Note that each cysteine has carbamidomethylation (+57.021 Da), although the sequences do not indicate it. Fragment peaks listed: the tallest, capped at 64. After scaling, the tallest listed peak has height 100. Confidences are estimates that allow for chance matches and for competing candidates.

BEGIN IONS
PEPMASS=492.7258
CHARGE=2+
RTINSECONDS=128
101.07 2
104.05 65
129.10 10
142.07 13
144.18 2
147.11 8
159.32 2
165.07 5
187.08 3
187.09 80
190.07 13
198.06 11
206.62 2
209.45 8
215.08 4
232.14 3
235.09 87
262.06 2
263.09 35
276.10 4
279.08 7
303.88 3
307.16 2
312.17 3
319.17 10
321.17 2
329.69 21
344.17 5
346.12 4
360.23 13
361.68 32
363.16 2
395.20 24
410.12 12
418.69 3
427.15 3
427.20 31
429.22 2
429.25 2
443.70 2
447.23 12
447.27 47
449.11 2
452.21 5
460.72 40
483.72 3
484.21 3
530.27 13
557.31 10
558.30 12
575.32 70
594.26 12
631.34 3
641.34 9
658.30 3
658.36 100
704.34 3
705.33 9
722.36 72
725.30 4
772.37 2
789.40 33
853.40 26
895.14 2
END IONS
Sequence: MMM[+15.9949]QSGRK (secure, 99%)
Modified residues: oxidation on M3 | Molecular formula: C37H69N13O12S3 | Calculated monoisotopic mass: 983.4351 Da | Precursor error: +2.0 ppm | Bonds covered: 6 of 7 | Order not shown by the fragments: G6-R7
Fragment annotation: 658.36 y(6)-CH4SO, 235.09 a(2), 722.36 y(6), 575.32 y(5), 104.05 M immonium, 447.27 y(4), 460.72 precursor-CH4SO++, 263.09 b(2), 789.40 y(7)-CH4SO, 361.68 y(6)++, 427.20 y(7)++, 853.40 y(7), 395.20 y(7)-CH4SO++, 329.69 y(6)-CH4SO++, 360.23 y(3), 558.30 y(5)-NH3, 410.12 b(3), 557.31 y(5)-H2O, 129.10 y(1)-H2O, 705.33 y(6)-NH3, 147.11 y(1), 279.08 internal-MM[+15.9949], 346.12 b(3)-CH4SO, 276.10 internal-M[+15.9949]Q, 418.69 y(7)-NH3++, 484.21 precursor-NH3++, 483.72 precursor-H2O++, 704.34 y(6)-H2O, 429.25 y(4)-H2O, 429.22 internal-QSGR, 101.07 Q immonium

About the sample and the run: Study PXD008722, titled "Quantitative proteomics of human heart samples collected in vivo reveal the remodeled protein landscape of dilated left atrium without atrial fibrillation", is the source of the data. Species sampled: Homo sapiens. The sample: material: right atrium biopsy; clinical group: mitral valve regurgitation; fraction: 12. Protease for the digest: trypsin. Instrument and fragmentation method: Q Exactive, HCD.